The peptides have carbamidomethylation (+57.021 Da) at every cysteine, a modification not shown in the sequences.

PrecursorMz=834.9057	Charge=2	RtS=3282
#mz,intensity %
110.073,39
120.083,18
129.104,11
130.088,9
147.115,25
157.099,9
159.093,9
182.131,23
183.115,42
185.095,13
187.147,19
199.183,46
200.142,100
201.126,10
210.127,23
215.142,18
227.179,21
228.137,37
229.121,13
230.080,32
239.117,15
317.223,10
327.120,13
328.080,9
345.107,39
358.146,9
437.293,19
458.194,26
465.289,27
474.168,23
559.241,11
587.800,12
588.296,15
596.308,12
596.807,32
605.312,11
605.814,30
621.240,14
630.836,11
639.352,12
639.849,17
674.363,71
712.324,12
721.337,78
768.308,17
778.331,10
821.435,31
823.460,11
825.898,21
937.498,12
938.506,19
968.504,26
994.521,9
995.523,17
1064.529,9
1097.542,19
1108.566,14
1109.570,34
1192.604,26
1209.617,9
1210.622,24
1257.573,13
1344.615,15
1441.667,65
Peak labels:
120.083,imm F
129.104,y1-18
130.088,y1-17
147.115,y1
200.142,a2
210.127,b2-18
228.137,b2
317.223,y3
358.146,PME internal
474.168,PSCE internal
621.240,PSCEF internal
674.363,y6
721.337,y12^2+
768.308,PSCEFF internal
821.435,y7
825.898,prec-18^2+
968.504,y8
1097.542,y9
1257.573,y10
1344.615,y11
1441.667,y12
Leading candidate: QVPSCEFFPMEAVK
Certainty: secure
Could also be: none close
Mods: only the fixed ones | Chemical formula: C75H113N17O22S2 | Monoisotopic mass: 1667.7688 Da | Precursor mass error: +16.8 ppm | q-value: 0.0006 | Protein: UDP-glucose 4-epimerase (RAK27_08190, A0AAW9JPQ5) | Protein positions: 85-98 | Observed mass: 1667.797 Da | Order taken from the database: Q1-V2, P9-E11, A12-V13

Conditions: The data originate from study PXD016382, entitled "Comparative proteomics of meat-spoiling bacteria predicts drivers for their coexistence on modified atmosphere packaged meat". Recorded for this sample: material: bacterial cells; medium: meat simulation medium; time: exponential growth phase. Protease for the digest: trypsin. Setup: Q Exactive HF-X, HCD.